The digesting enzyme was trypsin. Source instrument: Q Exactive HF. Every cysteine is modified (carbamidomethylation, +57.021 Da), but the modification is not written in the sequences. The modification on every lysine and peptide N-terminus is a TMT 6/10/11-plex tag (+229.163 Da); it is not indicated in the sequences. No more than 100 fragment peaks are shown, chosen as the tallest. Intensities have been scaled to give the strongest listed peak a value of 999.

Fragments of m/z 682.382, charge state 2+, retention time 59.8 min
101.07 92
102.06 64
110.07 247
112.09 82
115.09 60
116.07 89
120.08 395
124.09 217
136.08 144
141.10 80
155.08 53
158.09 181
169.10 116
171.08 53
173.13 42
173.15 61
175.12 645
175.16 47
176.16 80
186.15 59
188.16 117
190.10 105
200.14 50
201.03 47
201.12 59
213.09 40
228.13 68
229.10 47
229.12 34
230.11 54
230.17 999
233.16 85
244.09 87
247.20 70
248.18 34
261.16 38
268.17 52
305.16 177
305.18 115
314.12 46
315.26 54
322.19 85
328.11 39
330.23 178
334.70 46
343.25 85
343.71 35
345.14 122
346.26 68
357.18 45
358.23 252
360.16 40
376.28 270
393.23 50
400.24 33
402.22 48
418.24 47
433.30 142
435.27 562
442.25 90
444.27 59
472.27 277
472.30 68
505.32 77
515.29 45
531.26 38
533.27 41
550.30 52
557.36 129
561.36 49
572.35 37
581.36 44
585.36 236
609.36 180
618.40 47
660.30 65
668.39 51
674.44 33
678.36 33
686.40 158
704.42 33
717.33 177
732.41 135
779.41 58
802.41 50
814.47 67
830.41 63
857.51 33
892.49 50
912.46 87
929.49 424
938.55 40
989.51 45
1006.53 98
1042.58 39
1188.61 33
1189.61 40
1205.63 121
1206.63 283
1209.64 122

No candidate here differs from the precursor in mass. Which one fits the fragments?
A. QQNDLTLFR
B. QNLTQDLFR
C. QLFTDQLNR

Select B (QNLTQDLFR). b and y ions matched in the spectrum: 7 for A, 15 for B and 3 for C.

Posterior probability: 0.99
Peak annotations: 101.07 [immonium Q], 112.09 [immonium R-NH3], 120.08 [immonium F], 158.09 [y1-NH3], 175.12 [y1], 230.17 [whole tag], 305.16 [y2-NH3], 322.19 [y2], 330.23 [a1], 345.14 [TQD internal], 357.18 [QDL internal], 358.23 [b1], 418.24 [y3-NH3], 435.27 [y3], 444.27 [a2], 472.27 [b2], 533.27 [y4-NH3], 550.30 [y4], 557.36 [a3], 585.36 [b3], 668.39 [b4-H2O], 678.36 [y5], 686.40 [b4], 779.41 [y6], 814.47 [b5], 892.49 [y7], 912.46 [b6-NH3], 929.49 [b6], 989.51 [y8-NH3], 1006.53 [y8], 1042.58 [b7]